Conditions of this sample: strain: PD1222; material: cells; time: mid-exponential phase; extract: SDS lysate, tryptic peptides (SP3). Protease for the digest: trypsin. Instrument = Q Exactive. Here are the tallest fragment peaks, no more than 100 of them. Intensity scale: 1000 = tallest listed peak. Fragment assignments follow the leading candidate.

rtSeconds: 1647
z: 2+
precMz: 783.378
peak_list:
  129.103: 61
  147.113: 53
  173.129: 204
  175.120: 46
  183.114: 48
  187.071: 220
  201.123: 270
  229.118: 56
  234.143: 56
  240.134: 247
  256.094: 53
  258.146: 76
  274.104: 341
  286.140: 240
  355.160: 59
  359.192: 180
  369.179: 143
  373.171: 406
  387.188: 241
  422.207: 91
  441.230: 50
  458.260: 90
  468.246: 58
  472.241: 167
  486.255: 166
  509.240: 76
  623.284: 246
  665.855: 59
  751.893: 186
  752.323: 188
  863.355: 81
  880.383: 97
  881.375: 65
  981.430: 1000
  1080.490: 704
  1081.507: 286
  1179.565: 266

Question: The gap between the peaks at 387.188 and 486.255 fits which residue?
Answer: The spacing of 99.067 matches valine (V), whose residue mass is 99.068.

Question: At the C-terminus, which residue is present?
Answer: Lysine, written K.

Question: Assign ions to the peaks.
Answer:
* 981.430 = y9
* 1080.490 = y10
* 373.171 = internal-SGEV
* 274.104 = internal-SGE
* 201.123 = b2
* 1179.565 = y11
* 240.134 = b3-H2O
* 623.284 = y6
* 387.188 = b4
* 286.140 = internal-GEV
* 187.071 = internal-GE
* 173.129 = a2
* 752.323 = y7
* 359.192 = a4
* 486.255 = b5
* 369.179 = b4-H2O
* 880.383 = y8
* 422.207 = y4
* 458.260 = a5
* 863.355 = y8-NH3
* 258.146 = b3
* 509.240 = y5
* 129.103 = y1-H2O
* 468.246 = b5-H2O
* 234.143 = y2
* 229.118 = internal-EV
* 147.113 = y1
* 256.094 = internal-SGE-H2O
* 183.114 = b2-H2O

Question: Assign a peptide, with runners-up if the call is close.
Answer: LSGEVVTQENSGMSK
Est. probability: 99%

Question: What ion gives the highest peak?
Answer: Identity of m/z 981.430: y9 - the last 9 residues (TQENSGMSK), charge 1+.

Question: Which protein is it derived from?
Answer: Flavin-dependent thymidylate synthase (thyX, A1B0K1), residues 285 to 299.

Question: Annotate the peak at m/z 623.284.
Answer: m/z 623.284: y6, the last 6 residues (NSGMSK), charge 1+.